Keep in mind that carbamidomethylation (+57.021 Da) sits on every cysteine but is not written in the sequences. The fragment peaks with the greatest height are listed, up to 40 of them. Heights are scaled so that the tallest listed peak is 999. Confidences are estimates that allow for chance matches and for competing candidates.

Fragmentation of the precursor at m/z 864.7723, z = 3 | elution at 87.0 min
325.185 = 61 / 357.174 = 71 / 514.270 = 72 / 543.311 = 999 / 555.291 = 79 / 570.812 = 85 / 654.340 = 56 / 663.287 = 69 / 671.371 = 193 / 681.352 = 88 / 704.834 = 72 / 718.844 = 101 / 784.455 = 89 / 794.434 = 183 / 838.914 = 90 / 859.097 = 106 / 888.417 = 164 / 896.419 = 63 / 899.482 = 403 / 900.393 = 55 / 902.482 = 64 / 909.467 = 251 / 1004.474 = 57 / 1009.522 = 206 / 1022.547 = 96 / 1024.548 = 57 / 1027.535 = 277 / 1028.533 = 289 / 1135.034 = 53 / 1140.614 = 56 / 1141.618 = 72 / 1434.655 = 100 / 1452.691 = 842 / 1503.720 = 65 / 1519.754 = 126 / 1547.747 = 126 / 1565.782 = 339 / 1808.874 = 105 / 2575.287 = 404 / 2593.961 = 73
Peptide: LPNLENLDLSDNNLQDLQPDALK
Confidence in the match: 0.99
PTMs: none | Molecular formula: C111H182N30O41 | Calculated mass: 2591.3079 Da | Mass error: -4.9 ppm | Intensity explained: 76% | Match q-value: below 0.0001 | Protein: LRRCT domain-containing protein (A0A8D0CR31) | Location: 169-191 | Stretches of unproven order: L1-N3, L4-N6, S10-N13, P19-K23
Marked peaks: 543.311: y5 | 1452.691: b13 | 899.482: y8 | 1565.782: b14 | 1028.533: y9 13C | 1027.535: y9 | 909.467: b8 | 1009.522: y9-H2O | 671.371: y6 | 794.434: b7 | 1547.747: b14-H2O | 859.097: p-NH3+++ | 1808.874: b16 | 1434.655: b13-H2O | 1022.547: b9 | 784.455: y7 | 681.352: b6 | 570.812: y10++ | 514.270: y9++ | 1141.618: y10 13C | 357.174: internal NLE | 325.185: b3 | 654.340: y6-NH3 | 1140.614: y10

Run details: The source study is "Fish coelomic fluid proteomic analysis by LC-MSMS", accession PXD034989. Proteins were digested with trypsin. Acquisition instrument: timsTOF Pro.